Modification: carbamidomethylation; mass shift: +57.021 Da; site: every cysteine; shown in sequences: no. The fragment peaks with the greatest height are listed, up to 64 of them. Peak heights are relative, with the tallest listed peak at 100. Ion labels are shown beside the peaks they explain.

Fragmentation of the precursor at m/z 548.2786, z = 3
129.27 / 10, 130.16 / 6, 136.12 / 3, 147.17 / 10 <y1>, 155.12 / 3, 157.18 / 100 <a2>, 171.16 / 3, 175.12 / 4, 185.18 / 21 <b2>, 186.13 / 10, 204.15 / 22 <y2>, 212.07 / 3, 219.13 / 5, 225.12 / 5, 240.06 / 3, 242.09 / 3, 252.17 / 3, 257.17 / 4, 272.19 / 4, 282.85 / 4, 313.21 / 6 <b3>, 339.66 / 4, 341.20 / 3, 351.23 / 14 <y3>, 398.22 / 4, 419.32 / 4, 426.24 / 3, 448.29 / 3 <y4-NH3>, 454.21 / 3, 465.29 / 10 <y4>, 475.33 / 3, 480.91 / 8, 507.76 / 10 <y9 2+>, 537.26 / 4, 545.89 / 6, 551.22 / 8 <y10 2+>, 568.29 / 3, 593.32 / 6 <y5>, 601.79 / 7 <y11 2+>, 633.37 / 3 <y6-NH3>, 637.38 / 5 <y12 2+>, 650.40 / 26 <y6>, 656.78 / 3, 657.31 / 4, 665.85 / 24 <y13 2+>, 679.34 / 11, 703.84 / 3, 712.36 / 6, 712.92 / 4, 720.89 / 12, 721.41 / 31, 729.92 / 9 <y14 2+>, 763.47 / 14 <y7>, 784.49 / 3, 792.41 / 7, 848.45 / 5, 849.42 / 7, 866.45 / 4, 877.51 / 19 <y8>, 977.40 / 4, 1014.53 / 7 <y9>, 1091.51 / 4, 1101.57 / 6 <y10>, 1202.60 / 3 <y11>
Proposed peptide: AIQGATSHNLGQNFGK
Conf.: almost certain
Elemental formula: C70H111N23O23; Bond coverage: 14 of 15; From protein: proline--tRNA ligase (AB1Y20_000648, A0AB34K5F4); Taxon: Prymnesium parvum; Measured neutral mass: 1641.814 Da; Residues the ladder does not order: A1-I2

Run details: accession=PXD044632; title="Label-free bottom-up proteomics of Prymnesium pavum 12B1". Sample species: Prymnesium parvum. Sample conditions: strain: 12B1; material: lyophilized cell pellet; extract: tryptic peptides (urea/SDS lysate). Protease: trypsin. Peptides were fragmented with HCD and the spectra were recorded on Orbitrap Fusion. The fragment scans are low resolution (about ±0.5 m/z).